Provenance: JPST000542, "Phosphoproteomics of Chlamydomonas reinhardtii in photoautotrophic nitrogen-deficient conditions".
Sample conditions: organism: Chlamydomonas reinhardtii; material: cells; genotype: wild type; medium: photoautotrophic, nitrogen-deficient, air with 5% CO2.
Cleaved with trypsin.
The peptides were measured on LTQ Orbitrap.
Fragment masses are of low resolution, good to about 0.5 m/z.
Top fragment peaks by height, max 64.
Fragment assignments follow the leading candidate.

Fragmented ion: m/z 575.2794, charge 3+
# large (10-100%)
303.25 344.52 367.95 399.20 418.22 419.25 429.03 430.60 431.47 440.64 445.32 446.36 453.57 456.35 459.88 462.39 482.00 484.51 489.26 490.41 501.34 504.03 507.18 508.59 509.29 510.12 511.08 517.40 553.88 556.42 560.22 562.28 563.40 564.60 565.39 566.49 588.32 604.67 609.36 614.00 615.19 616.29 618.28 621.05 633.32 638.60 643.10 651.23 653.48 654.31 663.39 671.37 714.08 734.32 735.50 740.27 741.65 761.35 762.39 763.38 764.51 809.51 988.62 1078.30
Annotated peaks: 303.25 [y3 +GAR] | 418.22 [y4 +D] | 489.26 [y5 +A] | 588.32 [y6 +V] | 482.00 [y10(2+)] | 621.05 [y12(2+) +PT[Phospho]] | 762.39 [b6] | 618.28 [b11(2+)] | 462.39 [b9-98(2+)]
Possible identities: {"IKLEPT[Phospho]TSADVADGAR": "less likely, 35%", "IKLEPTTS[Phospho]ADVADGAR": "less likely, 30%", "IKLEPTT[Phospho]SADVADGAR": "less likely, 30%"}
Measured neutral mass: 1722.816 Da